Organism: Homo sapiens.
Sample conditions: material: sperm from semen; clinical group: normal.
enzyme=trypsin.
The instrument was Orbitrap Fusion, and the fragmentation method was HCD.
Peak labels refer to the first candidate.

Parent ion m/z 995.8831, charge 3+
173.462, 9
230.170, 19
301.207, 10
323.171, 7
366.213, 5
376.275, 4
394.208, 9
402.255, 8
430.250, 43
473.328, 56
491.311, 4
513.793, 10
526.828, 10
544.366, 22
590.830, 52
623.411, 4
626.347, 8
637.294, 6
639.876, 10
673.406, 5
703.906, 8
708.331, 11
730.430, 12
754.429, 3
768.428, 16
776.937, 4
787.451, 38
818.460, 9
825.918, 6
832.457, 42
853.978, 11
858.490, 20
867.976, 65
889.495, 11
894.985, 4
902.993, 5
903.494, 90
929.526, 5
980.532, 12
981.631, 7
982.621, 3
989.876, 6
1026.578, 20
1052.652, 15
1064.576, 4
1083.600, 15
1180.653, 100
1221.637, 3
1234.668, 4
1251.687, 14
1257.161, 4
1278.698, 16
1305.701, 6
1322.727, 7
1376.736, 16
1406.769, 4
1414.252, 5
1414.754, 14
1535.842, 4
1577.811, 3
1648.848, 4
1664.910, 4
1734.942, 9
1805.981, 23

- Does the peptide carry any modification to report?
  Yes. To be listed: a TMT 6/10/11-plex tag on the N-terminus, a TMT 6/10/11-plex tag on K5 and a TMT 6/10/11-plex tag on K24.

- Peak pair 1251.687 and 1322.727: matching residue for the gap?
  Peak-to-peak difference 71.040; matches alanine (A), residue mass 71.037.

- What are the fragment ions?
  y1 +K[+229.1629] (376.275) | y2 +P (473.328) | y3 +A (544.366) | y4 +E (673.406) | y5 +G (730.430) | y6 +G (787.451) | y7 +A (858.490) | y8 +A (929.526) | y9 +P (1026.578) | y9++ (513.793) | y10 +G (1083.600) | y11 +P (1180.653) | y11++ (590.830) | y12 +A (1251.687) | y12++ (626.347) | y13 +A (1322.727) | y22++ (1278.698) | b1 +[+229.1629]-A (301.207) | b2 +E (430.250) | b5++ +PPK[+229.1629] (491.311) | b6 +A (1052.652) | b6++ (526.828) | b8++ +PE (639.876) | b9++ +Q (703.906) | b10 +E (1535.842) | b10++ (768.428) | b11++ +Q (832.457) | b12 +A (1734.942) | b12++ (867.976) | b13 +A (1805.981) | b13++ (903.494) | b15++ +PG (980.532) | b17++ +PA (1064.576) | b21++ (1221.637) | b22++ +A (1257.161) | y12-NH3 (1234.668) | b13-NH3++ (894.985) | a2 (402.255) | precursor-H2O+++ (989.876) | internal APGP (323.171) | internal PGPAA (394.208) | internal PPK[+229.1629]A (623.411) | whole tag (230.170)

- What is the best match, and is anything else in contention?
  [+229.1629]-AEPPK[+229.1629]APEQEQAAPGPAAGGEAPK[+229.1629], probability 99%

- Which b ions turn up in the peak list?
  b1, b2, b5, b6, b8, b9, b10, b11, b12, b13, b15, b17, b21 and b22.

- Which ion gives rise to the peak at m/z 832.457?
  You are looking at b11++ at m/z 832.457, which corresponds to the first 11 residues (AEPPKAPEQEQ), charge 2+.

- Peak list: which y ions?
  y1, y2, y3, y4, y5, y6, y7, y8, y9, y10, y11, y12, y13 and y22.